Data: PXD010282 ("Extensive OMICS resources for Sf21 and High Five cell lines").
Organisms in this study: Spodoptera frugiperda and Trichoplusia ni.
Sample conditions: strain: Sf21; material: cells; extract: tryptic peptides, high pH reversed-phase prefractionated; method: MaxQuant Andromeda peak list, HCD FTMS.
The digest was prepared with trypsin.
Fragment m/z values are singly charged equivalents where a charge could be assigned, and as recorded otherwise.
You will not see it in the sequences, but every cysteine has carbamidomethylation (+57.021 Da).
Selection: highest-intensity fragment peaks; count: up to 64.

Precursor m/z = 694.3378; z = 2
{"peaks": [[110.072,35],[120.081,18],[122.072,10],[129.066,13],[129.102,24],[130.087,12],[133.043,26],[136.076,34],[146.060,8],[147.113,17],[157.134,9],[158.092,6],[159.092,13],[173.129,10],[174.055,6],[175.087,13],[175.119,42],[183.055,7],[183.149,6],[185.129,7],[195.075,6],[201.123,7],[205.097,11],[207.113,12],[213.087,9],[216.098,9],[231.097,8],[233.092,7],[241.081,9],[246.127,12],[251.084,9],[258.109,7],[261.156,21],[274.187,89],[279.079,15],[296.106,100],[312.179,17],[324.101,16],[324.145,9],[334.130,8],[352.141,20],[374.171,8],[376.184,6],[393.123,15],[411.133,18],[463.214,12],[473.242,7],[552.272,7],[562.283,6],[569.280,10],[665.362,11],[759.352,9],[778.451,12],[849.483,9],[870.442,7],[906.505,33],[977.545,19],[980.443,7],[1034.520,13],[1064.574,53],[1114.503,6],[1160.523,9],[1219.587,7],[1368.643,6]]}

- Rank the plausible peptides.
  CYSAGALLYDVR [very high]

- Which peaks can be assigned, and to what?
  175.12  y(1)
274.19  y(2)
665.36  y(5)
778.45  y(6)
849.48  y(7)
906.51  y(8)
977.55  y(9)
1064.57  y(10)
324.10  b(2)
411.13  b(3)
158.09  y(1)-17
393.12  b(3)-18
133.04  a(1)
296.11  a(2)
129.07  AG internal
157.13  AL-28 internal
185.13  AL internal
216.10  SAG internal
136.08  imm Y

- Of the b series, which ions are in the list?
  b2 and b3.

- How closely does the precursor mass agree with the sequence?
  Against the calculated m/z of 694.3374, the error is +0.6 ppm.

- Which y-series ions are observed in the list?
  y1, y2, y5, y6, y7, y8, y9 and y10.